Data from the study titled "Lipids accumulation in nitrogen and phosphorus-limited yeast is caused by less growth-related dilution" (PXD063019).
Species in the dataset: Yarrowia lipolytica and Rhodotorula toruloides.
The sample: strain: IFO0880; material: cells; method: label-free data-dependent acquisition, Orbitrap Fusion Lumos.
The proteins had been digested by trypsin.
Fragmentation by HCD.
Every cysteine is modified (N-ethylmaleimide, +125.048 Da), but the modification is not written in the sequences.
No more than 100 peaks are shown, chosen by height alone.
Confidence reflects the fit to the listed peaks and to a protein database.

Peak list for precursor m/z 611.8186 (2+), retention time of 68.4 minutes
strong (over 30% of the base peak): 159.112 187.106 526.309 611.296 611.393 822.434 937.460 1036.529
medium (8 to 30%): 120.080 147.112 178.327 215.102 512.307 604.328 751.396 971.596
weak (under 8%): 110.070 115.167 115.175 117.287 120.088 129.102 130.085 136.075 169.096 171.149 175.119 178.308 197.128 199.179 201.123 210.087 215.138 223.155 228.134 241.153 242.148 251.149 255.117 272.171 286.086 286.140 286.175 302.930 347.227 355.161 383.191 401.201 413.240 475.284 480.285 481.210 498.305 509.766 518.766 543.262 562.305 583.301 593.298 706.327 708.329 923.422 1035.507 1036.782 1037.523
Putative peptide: SVVDAFEQSLK
Confidence: confident, 99%
Modifications: none
Elemental formula: C54H87N13O19
Explained peaks: y1 (147.112); y3 (347.227); y4 (475.284); y5 (604.328); y6 (751.396); y7 (822.434); y8 (937.460); y9 (1036.529); y9(2+) (518.766); b2 (187.106); b3 (286.175); b4 (401.201); y1-H2O (129.102); y1-NH3 (130.085); y9-H2O(2+) (509.766); b2-H2O (169.096); b4-H2O (383.191); a2 (159.112); internal SL (201.123); internal VD (215.102); internal VDA (286.140); F immonium (120.080)